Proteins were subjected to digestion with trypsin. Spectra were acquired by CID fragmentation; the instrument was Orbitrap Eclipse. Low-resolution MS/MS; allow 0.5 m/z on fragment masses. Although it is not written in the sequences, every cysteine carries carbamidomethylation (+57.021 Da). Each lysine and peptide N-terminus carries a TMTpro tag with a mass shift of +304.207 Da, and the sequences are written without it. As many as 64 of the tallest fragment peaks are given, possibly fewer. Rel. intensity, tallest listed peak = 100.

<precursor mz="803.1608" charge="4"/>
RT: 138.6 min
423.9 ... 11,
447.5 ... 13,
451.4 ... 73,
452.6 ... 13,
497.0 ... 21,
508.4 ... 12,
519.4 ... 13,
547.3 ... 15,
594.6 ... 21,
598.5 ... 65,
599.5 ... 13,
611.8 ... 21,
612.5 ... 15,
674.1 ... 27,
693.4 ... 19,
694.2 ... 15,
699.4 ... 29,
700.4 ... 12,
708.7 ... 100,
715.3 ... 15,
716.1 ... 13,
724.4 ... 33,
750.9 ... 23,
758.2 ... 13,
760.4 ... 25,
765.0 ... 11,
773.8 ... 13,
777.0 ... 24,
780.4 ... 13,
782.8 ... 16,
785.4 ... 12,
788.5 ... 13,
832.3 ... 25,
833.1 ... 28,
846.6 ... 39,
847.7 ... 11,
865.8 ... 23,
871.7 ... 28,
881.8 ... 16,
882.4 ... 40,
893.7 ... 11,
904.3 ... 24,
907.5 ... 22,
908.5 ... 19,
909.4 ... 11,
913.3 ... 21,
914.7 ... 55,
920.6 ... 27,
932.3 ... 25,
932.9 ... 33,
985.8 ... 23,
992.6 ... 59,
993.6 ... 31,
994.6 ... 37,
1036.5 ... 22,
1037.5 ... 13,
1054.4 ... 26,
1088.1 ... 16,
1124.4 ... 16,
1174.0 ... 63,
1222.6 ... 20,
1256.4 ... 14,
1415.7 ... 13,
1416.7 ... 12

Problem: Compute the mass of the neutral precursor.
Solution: From (m/z − 1.00728) × 4 we get 3208.614 Da.

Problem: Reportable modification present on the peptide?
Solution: No.

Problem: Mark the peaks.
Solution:
451.4  y1 +K
598.5  y2 +F
699.4  y3 +T
846.6  y4 +F
423.9  y4(2+)
674.1  y9(2+)
724.4  y10(2+) +T
913.3  y13(2+) +DYV
994.6  y14(2+) +Y
760.4  b4
907.5  b5 +F
1036.5  b6 +E
1222.6  b8 +GE
882.4  b12(2+)
932.9  b13(2+) +T
1054.4  b15(2+) +NE
1256.4  b19(2+)
1174.0  b18-H2O(2+)
452.6  y1+i
599.5  y2+i
700.4  y3+i
847.7  y4+i
1037.5  b6+i

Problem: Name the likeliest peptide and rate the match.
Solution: LIDNFEGEYDYVTNEGTVFTFK
Probability correct: 99%

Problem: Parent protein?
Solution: Prolyl endopeptidase (Prep, Q9QUR6), residues 282 to 303.

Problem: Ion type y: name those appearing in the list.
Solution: y1, y2, y3, y4, y9, y10, y13 and y14.